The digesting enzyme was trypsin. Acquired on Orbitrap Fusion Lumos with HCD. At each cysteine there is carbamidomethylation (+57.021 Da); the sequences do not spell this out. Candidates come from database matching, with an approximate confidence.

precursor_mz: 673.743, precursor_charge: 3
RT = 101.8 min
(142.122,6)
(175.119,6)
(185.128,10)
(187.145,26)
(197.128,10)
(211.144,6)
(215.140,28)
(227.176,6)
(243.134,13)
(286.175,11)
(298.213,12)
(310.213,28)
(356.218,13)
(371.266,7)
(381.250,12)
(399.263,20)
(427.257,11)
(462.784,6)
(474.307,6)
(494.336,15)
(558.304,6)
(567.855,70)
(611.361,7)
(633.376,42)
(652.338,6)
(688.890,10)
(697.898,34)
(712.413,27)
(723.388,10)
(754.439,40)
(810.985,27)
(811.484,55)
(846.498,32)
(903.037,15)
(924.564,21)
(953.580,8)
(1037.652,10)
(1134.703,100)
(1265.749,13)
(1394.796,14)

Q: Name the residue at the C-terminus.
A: Arginine (R)

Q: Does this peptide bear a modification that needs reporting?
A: No, nothing to report.

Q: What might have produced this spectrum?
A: ITIALLEMPLLVTHSIVR, confident

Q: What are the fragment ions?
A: y10 (1134.703) | y10(2+) (567.855) | y7 (811.484) | y11(2+) (633.376) | y13(2+) (754.439) | y12(2+) (697.898) | y15(2+) (846.498) | b2 (215.140) | b3-H2O (310.213) | y14(2+) (810.985) | y6 (712.413) | a2 (187.145) | y8 (924.564) | b4 (399.263) | b5-H2O (494.336) | y16(2+) (903.037) | y12 (1394.796) | int LLE (356.218) | y11 (1265.749) | int LE (243.134) | int IAL (298.213) | b4-H2O (381.250) | int ALLE (427.257) | int TIA (286.175) | y9 (1037.652) | y12-H2O(2+) (688.890) | b2-H2O (197.128) | int IA (185.128) | y17(2+) (953.580) | y5 (611.361) | a4 (371.266) | y1 (175.119) | int PL (211.144) | y8(2+) (462.784) | y4 (474.307) | int LL (227.176)

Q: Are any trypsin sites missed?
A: There are none.

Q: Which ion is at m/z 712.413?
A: At m/z 712.413: y6, corresponding to the last 6 residues (THSIVR), charge 1+.

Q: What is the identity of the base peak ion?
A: The ion at m/z 1134.703 is y10, corresponding to the last 10 residues (PLLVTHSIVR), charge 1+.